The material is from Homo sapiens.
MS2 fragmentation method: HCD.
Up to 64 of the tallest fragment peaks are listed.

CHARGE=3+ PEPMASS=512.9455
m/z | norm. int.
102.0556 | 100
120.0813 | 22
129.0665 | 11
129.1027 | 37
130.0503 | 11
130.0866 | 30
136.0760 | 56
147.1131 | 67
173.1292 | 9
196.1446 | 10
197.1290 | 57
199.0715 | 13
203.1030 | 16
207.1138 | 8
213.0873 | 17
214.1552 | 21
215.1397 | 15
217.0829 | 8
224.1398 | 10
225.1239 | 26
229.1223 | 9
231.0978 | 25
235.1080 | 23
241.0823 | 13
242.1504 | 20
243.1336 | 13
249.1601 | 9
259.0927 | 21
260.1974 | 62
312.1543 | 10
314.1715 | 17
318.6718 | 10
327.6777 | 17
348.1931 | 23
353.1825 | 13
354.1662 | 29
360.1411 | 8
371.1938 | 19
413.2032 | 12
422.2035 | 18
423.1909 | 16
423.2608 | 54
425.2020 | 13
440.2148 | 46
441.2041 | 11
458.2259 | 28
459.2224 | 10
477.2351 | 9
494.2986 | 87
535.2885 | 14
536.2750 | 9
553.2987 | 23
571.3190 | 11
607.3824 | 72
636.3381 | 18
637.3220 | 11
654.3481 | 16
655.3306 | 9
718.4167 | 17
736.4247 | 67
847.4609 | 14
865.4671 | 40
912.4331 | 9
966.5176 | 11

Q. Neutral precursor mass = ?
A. From (m/z − 1.00728) × 3 we get 1535.815 Da.

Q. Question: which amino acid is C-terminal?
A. It is lysine (K).

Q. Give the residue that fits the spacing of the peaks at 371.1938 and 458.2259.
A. The interval measures 87.0321 and matches serine (S), residue mass 87.0320.

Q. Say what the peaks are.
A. y(1) +K (147.1131), y(2) +L (260.1974), y(3) +Y (423.2608), y(4) +A (494.2986), y(5) +L (607.3824), y(6) +E (736.4247), y(7) +E (865.4671), y(8) +T (966.5176), b(2) +QI (242.1504), b(3) +E (371.1938), b(4) +S (458.2259), y(1)-H2O (129.1027), y(1)-NH3 (130.0866), y(6)-H2O (718.4167), y(7)-H2O (847.4609), b(2)-H2O (224.1398), b(2)-NH3 (225.1239), b(3)-H2O (353.1825), b(3)-NH3 (354.1662), b(4)-H2O (440.2148), b(5)-H2O (553.2987), b(6)-H2O (654.3481), b(6)-NH3 (655.3306), b(8)-H2O (912.4331), a(2) (214.1552), internal-LT-H2O (197.1290), internal-ES-H2O (199.0715), internal-TE-CO (203.1030), internal-AY-CO (207.1138), internal-TE-H2O (213.0873), internal-LT (215.1397), internal-ES (217.0829), internal-TE (231.0978), internal-AY (235.1080), internal-EE-H2O (241.0823), internal-IE (243.1336), internal-EE (259.0927), internal-ELA (314.1715), internal-LAY (348.1931), internal-TEE (360.1411), internal-ELAY (477.2351), imm(E) (102.0556), imm(Y) (136.0760)

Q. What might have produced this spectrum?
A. QIESLTEELAYLK (confident)

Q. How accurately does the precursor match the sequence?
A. Calculated m/z 512.9434 implies an error of +4.1 ppm.

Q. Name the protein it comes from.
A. Keratin, type I cytoskeletal 10 (KRT10, P13645), residues 272 to 284.

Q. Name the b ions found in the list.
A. b2, b3 and b4.